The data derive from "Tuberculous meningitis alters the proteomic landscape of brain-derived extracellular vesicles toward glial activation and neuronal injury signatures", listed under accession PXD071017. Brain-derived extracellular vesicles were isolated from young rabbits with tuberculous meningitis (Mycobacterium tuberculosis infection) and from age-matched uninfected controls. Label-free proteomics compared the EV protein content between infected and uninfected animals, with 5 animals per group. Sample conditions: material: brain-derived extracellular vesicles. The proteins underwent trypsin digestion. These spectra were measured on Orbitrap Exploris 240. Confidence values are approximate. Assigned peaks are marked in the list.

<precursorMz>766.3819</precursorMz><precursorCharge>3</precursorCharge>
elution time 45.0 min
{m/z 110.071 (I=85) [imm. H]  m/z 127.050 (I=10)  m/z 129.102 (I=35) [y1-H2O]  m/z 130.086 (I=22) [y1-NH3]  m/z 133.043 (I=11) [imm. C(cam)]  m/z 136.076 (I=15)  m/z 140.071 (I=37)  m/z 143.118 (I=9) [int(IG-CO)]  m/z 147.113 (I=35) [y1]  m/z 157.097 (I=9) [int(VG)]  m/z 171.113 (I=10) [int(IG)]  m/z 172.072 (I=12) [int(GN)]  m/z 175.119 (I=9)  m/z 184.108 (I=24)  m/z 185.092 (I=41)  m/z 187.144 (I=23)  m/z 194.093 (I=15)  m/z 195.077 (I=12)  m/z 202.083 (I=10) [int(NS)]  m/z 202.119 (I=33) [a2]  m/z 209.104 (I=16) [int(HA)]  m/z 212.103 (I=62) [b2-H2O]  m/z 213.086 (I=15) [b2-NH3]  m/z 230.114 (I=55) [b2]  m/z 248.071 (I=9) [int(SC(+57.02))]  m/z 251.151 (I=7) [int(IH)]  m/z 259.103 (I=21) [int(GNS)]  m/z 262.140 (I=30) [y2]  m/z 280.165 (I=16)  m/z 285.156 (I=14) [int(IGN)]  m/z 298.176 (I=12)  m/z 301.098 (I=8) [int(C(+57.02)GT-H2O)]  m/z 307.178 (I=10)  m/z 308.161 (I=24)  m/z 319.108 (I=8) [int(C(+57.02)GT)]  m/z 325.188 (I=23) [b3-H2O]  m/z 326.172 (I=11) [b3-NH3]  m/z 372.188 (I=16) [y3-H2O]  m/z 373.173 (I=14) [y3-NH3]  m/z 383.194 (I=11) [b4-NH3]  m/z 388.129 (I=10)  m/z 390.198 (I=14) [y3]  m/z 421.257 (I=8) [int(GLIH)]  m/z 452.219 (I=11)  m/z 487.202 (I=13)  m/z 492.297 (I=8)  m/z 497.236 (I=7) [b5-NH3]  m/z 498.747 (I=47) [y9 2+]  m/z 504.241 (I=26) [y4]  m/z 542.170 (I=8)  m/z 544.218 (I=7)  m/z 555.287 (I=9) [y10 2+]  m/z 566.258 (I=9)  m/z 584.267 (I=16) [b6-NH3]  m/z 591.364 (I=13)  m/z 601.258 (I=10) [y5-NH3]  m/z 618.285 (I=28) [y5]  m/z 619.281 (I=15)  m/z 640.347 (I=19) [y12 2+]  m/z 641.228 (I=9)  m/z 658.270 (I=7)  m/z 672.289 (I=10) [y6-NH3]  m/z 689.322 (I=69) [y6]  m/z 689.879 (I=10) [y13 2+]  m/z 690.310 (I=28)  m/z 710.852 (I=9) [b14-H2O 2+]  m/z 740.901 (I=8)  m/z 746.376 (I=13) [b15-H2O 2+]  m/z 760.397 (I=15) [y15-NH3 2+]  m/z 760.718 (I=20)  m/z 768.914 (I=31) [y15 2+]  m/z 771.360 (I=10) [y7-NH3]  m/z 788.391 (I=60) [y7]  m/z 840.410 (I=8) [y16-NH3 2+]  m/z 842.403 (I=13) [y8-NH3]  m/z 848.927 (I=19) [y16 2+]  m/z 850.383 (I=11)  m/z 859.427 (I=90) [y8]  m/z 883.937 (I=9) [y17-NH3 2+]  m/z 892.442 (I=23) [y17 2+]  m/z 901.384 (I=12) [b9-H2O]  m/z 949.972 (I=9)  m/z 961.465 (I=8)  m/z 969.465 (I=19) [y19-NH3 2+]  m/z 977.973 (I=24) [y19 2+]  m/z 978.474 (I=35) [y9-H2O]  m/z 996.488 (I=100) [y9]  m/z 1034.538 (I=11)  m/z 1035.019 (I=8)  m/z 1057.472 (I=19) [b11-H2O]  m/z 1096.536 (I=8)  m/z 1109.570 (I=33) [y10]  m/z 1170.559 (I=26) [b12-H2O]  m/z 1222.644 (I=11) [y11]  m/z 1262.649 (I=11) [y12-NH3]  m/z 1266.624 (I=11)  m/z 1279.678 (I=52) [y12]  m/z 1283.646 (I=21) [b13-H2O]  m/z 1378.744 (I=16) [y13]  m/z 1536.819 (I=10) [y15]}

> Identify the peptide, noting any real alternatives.
QTIGNSC(+57.02)GTVGLIHAVANNQDK
Match probability: 99%
Other possibilities: none found

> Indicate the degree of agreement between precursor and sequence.
Calculated m/z: 766.3816; error: +0.4 ppm.

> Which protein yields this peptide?
Ubiquitin carboxyl-terminal hydrolase (UCHL1, A0A5F9CHL4), residues 80 to 101.

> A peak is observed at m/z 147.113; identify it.
Peak m/z 147.113 -> y1: the last residue (K), charge 1+.

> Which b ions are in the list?
b2.